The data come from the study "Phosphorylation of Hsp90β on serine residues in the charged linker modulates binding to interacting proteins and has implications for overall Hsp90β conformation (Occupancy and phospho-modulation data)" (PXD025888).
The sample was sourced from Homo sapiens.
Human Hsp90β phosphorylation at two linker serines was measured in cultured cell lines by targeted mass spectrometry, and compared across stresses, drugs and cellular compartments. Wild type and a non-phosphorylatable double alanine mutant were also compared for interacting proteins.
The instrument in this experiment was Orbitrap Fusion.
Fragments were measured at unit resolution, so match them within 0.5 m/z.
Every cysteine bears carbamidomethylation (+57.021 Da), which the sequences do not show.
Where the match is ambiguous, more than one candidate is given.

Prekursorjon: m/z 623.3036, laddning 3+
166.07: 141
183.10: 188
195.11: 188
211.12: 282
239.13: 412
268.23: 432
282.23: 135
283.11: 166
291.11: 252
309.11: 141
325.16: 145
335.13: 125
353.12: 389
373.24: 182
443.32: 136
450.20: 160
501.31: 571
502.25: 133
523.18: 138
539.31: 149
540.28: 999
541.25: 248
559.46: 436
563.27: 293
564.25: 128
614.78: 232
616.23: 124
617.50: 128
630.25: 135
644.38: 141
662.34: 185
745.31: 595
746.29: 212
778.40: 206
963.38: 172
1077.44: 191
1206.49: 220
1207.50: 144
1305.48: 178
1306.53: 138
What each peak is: 283.11 is y2 +QK[Label:13C(6)15N(2)], 443.32 is y3 +C, 540.28 is y4 +P, 778.40 is y6 +TH, 963.38 is y8 +GQ, 1077.44 is y9 +N, 539.31 is y9++, 1206.49 is y10 +E, 1305.48 is y11 +V, 239.13 is b2 +HT, 353.12 is b3 +N, 450.20 is b4 +P, 563.27 is b5 +I, 282.23 is b5++, 662.34 is b6 +V, 523.18 is y4-NH3, 335.13 is b3-H2O, 211.12 is a2, 325.16 is a3, 644.38 is y11-H2O++ or b6-H2O, 617.50 is precursor-H2O+++, 541.25 is y4 M+1, 564.25 is b5 M+1, 1207.50 is y10 M+1, 1306.53 is y11 M+1
Call: HTNPIVENGQTHPCQK[Label:13C(6)15N(2)] - 0.99
Modified residues: a heavy SILAC label on K16
Protein: Transportin-3 (TNPO3, Q9Y5L0)
Protein positions: 621-636
Order not fixed by the main ion series: H1-T2, G9-Q10, T11-H12, Q15-K16